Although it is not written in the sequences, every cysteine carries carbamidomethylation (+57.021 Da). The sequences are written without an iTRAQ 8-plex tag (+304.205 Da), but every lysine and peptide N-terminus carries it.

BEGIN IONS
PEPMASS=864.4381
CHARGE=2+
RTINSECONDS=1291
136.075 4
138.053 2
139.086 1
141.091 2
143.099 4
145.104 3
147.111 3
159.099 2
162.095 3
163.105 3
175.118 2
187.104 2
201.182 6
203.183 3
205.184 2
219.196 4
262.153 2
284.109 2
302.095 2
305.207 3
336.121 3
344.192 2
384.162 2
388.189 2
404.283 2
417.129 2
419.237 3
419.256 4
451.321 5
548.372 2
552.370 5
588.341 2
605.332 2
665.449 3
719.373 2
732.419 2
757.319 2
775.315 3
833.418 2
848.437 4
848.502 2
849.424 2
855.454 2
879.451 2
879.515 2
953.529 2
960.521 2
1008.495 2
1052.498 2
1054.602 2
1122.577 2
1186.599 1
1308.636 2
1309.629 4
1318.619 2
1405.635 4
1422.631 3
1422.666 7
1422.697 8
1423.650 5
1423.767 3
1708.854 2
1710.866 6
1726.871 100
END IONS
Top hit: NWNEFGSQVVSR selected as M+1 0.85; or another sequence or form 0.15
Mods: only the fixed ones
Calculated mass: 1725.8741 Da
Explained intensity: 48%
Order not fixed by the main ion series: F5-G6, Q8-V10
Peak labels: 175.118 y1, 262.153 y2, 344.192 y3-NH3, 419.256 b1, 588.341 y5, 605.332 b2, 719.373 b3, 848.437 b4, 879.451 y8, 1008.495 y9, 1052.498 b6, 1308.636 y11, 1309.629 y11 isotope, 1726.871 prec

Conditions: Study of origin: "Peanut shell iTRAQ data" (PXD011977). In terms of species, the sample is from Arachis hypogaea. Sample conditions: run type: fraction series; material: shell; extract: high-pH reversed-phase peptide fraction; itraq channels: mixed treatment conditions. Proteolysis: trypsin. For these measurements the instrument was TripleTOF 5600.